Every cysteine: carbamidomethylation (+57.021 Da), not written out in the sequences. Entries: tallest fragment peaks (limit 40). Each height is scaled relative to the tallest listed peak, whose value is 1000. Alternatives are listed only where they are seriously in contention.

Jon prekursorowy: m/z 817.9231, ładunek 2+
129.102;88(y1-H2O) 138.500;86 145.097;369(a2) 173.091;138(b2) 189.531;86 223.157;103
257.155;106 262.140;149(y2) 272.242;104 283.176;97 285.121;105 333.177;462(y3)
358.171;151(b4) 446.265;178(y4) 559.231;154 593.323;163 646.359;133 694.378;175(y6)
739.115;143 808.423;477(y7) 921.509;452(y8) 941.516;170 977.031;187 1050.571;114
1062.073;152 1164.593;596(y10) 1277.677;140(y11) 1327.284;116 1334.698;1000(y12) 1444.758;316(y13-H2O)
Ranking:
1. TAQGLNELNTFLADK (0.99)
Mods: none | Formula: C71H115N19O25 | Calculated mass: 1633.8312 Da | Error: +0.3 ppm | Share of listed intensity explained: 70% | Source protein: Elongation factor 1-beta' (LOC113507643, A0A7E5WZM8) | Residues: 8-22 | Neutral mass: 1633.832 Da | Residues the ladder does not order: T1-A2, N6-E7, T10-F11, D14-K15

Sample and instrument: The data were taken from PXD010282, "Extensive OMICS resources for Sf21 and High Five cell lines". Organisms in this study: Spodoptera frugiperda and Trichoplusia ni. Recorded for this sample: strain: High Five; material: cells; extract: tryptic peptides, high pH reversed-phase prefractionated; method: MaxQuant Andromeda peak list, HCD FTMS. The proteins were cleaved with trypsin. Charge deconvolution was applied to those fragments whose charge was readable.